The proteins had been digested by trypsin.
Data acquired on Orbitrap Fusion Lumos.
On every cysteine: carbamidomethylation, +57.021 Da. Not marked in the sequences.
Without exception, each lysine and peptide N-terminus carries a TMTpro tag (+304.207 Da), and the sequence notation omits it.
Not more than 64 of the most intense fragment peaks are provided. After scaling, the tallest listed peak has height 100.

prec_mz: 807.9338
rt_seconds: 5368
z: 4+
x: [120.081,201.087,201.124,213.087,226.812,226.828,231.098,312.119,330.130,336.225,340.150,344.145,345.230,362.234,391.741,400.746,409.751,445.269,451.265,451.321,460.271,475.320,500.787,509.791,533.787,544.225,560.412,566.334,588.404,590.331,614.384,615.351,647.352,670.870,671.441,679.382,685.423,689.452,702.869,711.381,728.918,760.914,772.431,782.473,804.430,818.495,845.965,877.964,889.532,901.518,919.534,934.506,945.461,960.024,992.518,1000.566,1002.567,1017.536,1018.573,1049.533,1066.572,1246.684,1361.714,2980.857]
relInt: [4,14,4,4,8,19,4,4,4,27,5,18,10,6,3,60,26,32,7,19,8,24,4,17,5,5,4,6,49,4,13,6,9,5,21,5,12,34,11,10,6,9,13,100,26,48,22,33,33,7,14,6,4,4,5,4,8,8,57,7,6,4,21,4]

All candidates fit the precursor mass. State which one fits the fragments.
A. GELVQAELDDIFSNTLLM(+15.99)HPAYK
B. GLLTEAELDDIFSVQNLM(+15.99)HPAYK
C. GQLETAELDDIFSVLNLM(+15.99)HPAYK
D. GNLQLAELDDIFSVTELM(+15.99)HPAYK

B = GLLTEAELDDIFSVQNLM(+15.99)HPAYK. Ion matches (b and y): 11 for A, 26 for B, 12 for C and 11 for D.

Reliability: very strong
Peak identities: y4 (782.47), b7 (1018.57), b3 (588.40), b5 (818.50), b4 (689.45), b6 (889.53), y12++ (877.96), y11++ (804.43), b2 (475.32), y12-CH4SO++ (845.97), b10 (1361.71), b4-H2O (671.44), y1 (451.32), internal LDD (344.15), internal EA (201.09), y5 (919.53), y2 (614.38), y11-CH4SO++ (772.43), y3 (685.42), y9-NH3++ (702.87), y9++ (711.38), y8++ (647.35), y10++ (760.91), y6-CH4SO (1002.57), y15-CH4SO++ (1017.54), y5++ (460.27), y15++ (1049.53), y10-CH4SO++ (728.92), y13++ (934.51), b1 (362.23), y8-CH4SO++ (615.35), y6 (1066.57), y9-CH4SO++ (679.38), y6++ (533.79), y7++ (590.33), b7-H2O (1000.57), internal TE (231.10), a3 (560.41), internal EAE-H2O (312.12), internal TE-H2O (213.09), b9 (1246.68), internal EAE (330.13), immonium F (120.08), y4++ (391.74)